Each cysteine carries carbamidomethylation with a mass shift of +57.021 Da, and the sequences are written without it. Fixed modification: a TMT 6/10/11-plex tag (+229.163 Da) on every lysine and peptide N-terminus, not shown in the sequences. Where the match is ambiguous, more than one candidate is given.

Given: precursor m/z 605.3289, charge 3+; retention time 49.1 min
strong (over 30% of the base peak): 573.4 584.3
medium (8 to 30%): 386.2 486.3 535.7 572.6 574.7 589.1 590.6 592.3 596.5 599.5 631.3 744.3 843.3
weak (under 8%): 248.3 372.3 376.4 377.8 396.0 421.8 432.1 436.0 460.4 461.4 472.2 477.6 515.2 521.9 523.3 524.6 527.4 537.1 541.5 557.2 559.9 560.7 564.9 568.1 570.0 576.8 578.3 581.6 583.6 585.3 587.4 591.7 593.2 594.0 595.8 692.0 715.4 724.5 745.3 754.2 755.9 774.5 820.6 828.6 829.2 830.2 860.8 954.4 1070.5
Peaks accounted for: 386.2 b1, 432.1 y3, 486.3 b7++, 535.7 b8++, 592.3 b9++, 599.5 p-H2O+++, 631.3 y5, 692.0 b11++, 744.3 y6, 745.3 y6 isotope, 755.9 b12++, 843.3 y7, 1070.5 b8
Interpretation: RAQGEAEVLAQQER - 99%
Modifications: only the fixed ones | Elemental formula: C72[13C]4H129N24[15N]O26 | Calculated monoisotopic mass: 1812.9645 Da | Precursor mass error: +0.2 ppm | Backbone bonds with an ion: 6 of 13 | Source protein: Rab proteins geranylgeranyltransferase component A (PAPYR_4445, A0ABQ8UKE3) | Position in protein: 300-313 | Measured neutral mass: 1812.965 Da

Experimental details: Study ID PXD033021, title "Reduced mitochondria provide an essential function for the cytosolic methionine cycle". The sample derives from Paratrimastix pyriformis. The proteins underwent trypsin digestion. Instrument: Orbitrap Fusion; fragmentation: CID. Fragment tolerance: 0.5 m/z.